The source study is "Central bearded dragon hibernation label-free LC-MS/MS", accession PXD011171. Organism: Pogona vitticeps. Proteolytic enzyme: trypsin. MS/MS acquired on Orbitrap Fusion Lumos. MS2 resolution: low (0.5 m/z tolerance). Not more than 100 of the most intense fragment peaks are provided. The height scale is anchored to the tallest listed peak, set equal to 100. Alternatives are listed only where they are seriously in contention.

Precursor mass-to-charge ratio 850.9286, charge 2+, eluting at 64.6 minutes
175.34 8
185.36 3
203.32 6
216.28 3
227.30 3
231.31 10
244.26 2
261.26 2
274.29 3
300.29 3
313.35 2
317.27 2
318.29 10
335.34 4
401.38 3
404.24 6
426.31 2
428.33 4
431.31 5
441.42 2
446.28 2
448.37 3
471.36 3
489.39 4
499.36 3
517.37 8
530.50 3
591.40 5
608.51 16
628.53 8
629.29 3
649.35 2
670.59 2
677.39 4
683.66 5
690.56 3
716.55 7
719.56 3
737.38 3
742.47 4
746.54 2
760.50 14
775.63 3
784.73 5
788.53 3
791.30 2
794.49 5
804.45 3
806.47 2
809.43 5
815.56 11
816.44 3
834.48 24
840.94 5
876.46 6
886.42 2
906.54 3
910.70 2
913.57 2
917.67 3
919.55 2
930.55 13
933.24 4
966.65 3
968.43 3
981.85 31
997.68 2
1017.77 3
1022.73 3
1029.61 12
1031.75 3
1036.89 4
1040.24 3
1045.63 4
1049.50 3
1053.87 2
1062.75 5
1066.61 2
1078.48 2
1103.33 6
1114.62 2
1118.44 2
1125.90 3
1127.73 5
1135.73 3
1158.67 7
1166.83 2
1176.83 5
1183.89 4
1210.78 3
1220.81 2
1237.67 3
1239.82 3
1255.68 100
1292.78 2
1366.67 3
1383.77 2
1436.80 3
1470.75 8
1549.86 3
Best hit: TESQPEVDVWEILR, 0.99
Mods: none
Elemental formula: C75H117N19O26
Calculated mass: 1699.8417 Da
Precursor mass error: +0.5 ppm
Bonds covered: 11 of 13
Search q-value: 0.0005
Protein match: Myosin-binding protein C, cardiac-type (MYBPC3, A0ABM5F9V1)
Protein positions: 328-341
Organism: Pogona vitticeps
Precursor neutral mass: 1699.843 Da
Residues the ladder does not order: T1-E2
Peak labels: 175.34 [y1], 203.32 [a2], 231.31 [b2], 300.29 [b3-H2O], 318.29 [b3], 401.38 [y3], 428.33 [b4-H2O], 446.28 [b4], 530.50 [y4], 716.55 [y5], 815.56 [y6], 816.44 [y6 isotope], 886.42 [b8], 913.57 [y7-NH3], 930.55 [y7], 968.43 [b9-NH3], 1029.61 [y8], 1158.67 [y9], 1237.67 [y10-H2O], 1255.68 [y10], 1383.77 [y11], 1470.75 [y12]